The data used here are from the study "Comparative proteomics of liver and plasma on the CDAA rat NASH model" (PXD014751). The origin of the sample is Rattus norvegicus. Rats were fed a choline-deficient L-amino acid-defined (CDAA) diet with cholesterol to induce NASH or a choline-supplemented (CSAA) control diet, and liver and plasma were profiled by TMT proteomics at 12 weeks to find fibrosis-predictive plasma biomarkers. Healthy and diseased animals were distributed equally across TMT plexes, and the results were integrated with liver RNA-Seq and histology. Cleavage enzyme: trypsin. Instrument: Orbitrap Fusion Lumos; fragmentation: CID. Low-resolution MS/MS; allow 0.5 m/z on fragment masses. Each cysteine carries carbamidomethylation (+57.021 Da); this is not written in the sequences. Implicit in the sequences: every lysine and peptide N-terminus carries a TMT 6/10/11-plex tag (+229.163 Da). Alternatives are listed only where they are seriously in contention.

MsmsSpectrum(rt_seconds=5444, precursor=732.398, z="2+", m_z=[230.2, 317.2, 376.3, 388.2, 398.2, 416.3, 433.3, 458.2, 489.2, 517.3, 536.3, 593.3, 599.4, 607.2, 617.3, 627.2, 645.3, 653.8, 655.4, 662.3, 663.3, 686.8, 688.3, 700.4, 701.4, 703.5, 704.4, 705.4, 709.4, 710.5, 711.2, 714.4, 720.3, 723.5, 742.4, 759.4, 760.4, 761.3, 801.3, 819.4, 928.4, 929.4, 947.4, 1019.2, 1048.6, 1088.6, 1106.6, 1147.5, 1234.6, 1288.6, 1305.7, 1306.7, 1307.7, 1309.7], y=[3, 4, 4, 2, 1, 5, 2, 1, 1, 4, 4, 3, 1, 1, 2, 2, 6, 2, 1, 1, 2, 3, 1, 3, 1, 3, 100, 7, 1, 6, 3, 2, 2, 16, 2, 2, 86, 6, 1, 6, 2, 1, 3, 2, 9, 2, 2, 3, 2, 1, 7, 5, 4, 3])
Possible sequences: {"SVTQDPACK": 0.99}
Formula: C56[13C]8H108N14[15N]2O20S
Intensity explained: 78%
Bonds covered: 7 of 8
Protein's organism: Rattus norvegicus
Cleavage: one end was not made by the enzyme
Residues the ladder does not order: P6-A7
Marked peaks: 376.3 = y1+ | 536.3 = y2+ | 704.4 = y4+ | 819.4 = y5+ | 947.4 = y6+ | 1048.6 = y7+ | 1147.5 = y8+ | 317.2 = b1+ | 416.3 = b2+ | 517.3 = b3+ | 645.3 = b4+ | 760.4 = b5+ | 1088.6 = b8+ | 398.2 = b2-H2O+ | 627.2 = b4-H2O+ | 742.4 = b5-H2O+ | 388.2 = a2+ | 723.5 = prec-H2O++ | 705.4 = y4+ 13C | 761.3 = b5+ 13C